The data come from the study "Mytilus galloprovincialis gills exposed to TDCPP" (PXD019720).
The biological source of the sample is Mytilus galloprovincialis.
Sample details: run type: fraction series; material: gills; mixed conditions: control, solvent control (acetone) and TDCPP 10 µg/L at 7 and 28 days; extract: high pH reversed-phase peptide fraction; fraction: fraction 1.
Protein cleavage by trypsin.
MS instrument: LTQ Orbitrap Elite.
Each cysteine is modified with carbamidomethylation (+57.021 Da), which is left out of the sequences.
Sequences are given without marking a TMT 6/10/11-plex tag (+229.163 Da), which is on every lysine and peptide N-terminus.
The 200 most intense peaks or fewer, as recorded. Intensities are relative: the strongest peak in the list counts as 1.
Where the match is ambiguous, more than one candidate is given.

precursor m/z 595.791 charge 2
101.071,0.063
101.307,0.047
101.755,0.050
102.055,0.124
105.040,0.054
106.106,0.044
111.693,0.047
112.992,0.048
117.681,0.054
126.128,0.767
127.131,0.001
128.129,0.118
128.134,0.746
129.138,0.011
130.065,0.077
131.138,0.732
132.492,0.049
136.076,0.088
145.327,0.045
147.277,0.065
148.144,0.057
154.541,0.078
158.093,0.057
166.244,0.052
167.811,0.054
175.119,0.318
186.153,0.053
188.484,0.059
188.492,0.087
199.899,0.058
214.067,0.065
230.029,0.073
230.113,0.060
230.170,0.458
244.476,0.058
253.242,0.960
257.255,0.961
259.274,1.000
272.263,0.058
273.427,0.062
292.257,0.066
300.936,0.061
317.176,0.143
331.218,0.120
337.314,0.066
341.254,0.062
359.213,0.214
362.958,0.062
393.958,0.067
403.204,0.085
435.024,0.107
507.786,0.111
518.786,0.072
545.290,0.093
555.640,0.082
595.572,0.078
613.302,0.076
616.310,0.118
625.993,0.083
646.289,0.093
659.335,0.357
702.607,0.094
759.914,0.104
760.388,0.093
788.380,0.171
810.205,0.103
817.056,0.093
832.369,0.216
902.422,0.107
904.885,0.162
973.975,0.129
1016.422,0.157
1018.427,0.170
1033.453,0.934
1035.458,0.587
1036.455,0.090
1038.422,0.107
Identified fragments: y1 at 175.12, y3 at 403.20, y5 at 646.29, y6 at 832.37, b1 at 359.21, b2 at 545.29, b3 at 659.34, b4 at 788.38, b5 at 902.42, y1-NH3 at 158.09, a1 at 331.22, E immonium at 102.06, whole tag at 230.17, reporter at 126.13, reporter at 127.13, reporter at 128.13, reporter at 128.13, reporter at 129.14, reporter at 131.14
Sequence: EWNENNR
Chance of being right: 98%
Elemental formula: C47[13C]4H76N15[15N]O17
Calculated monoisotopic mass: 1189.5679 Da
Matched intensity: 36%
Cleavages seen: 6 of 6
Protein's organism: Mytilus galloprovincialis
Precursor neutral mass: 1189.567 Da
Order not shown by the fragments: none